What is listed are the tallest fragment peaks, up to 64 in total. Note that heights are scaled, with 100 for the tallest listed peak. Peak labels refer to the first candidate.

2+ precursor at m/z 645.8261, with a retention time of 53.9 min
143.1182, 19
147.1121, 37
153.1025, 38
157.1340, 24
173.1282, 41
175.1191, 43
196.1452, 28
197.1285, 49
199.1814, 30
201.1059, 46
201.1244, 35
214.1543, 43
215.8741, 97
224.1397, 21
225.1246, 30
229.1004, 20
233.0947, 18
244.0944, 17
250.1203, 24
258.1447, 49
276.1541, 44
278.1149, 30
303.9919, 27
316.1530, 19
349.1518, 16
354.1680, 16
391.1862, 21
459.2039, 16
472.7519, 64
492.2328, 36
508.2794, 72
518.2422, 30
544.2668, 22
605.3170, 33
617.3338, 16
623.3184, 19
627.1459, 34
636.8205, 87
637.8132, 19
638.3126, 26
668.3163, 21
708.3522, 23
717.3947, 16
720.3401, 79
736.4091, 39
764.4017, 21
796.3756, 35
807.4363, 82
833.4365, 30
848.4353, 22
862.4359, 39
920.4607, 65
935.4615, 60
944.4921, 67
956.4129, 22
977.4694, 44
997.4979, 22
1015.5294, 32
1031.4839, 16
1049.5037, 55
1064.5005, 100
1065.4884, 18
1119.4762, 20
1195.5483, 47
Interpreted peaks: y1 +K 147.1121 | y2 +E 276.1541 | y3 +D 391.1862 | y4 +T 492.2328 | y5 +L 605.3170 | y6 +D 720.3401 | y7 +L 833.4365 | y8 +S 920.4607 | y9 +E 1049.5037 | y2-H2O 258.1447 | y9-H2O 1031.4839 | b2-H2O 224.1397 | b2-NH3 225.1246 | b3-NH3 354.1680 | b6-H2O 668.3163 | b9-H2O 997.4979 | a2 214.1543 | p-H2O++ 636.8205 | int(SLD) 316.1530
Peptide call: QLESLDLTDEK
Confidence in the match: confident
PTMs: none; Molecular formula: C54H91N13O23; Calculated monoisotopic mass: 1289.6351 Da; Mass error: +2.0 ppm; Share of listed intensity explained: 31%; Backbone bonds with an ion: 9 of 10; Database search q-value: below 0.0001; Source protein: Protein FAM118B (FAM118B, Q5E977); Position in protein: 178-188; Taxon: Bos taurus; Measured neutral mass: 1289.638 Da; Stretches of unproven order: Q1-L2

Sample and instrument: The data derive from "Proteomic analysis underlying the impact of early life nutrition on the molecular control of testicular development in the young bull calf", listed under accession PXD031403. In terms of species, the sample is from Bos taurus. Sample details: material: testes parenchyma. Proteolytic enzyme: trypsin. Fragmentation was carried out by HCD, with Q Exactive as the instrument.